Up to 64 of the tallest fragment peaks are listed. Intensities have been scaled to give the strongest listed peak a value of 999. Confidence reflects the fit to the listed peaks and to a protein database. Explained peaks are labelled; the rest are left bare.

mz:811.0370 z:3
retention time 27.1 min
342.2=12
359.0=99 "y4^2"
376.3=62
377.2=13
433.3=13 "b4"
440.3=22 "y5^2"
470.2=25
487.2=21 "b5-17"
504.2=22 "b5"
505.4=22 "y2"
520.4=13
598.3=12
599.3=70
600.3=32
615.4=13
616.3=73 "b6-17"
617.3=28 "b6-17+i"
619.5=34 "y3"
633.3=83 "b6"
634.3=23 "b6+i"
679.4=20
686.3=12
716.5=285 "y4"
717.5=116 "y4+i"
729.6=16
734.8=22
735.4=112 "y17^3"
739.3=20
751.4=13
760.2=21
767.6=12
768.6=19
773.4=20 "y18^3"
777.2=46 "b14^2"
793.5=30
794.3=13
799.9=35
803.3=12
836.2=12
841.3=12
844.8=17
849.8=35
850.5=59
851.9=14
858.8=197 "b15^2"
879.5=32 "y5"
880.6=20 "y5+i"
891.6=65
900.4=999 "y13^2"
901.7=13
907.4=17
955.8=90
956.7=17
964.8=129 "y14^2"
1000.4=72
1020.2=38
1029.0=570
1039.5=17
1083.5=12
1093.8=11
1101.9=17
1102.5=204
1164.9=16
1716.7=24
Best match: NNFGAEPPHQNGEC(+57.02)YPNEK(+229.16)
Match probability: 0.99
Alternative assignments: none in contention
Mods: carbamidomethylation on C14 and a TMT 6/10/11-plex tag on K19
Calculated monoisotopic mass: 2430.0862 Da
Error: +1.2 ppm
Bond coverage: 9 of 18
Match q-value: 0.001
Neutral mass: 2430.089 Da
Stretches of unproven order: F3-G4, P7-C14, E18-K19

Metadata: Species sampled: Homo sapiens. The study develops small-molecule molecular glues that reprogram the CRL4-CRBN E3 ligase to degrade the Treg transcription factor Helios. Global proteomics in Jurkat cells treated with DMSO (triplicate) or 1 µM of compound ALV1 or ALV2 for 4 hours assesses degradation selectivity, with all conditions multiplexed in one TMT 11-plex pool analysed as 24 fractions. Sample conditions: run type: fraction series; strain: Jurkat; material: cells; health: T-cell acute lymphoblastic leukemia cell line; time: 4 hours; tmt channels: vehicle (DMSO) x3, ALV1 1 µM, ALV2 1 µM; fraction: 11. Proteins were proteolysed with trypsin. Mass spectrometer Orbitrap Fusion Lumos, fragmentation CID. The fragment scans are low resolution (about ±0.5 m/z).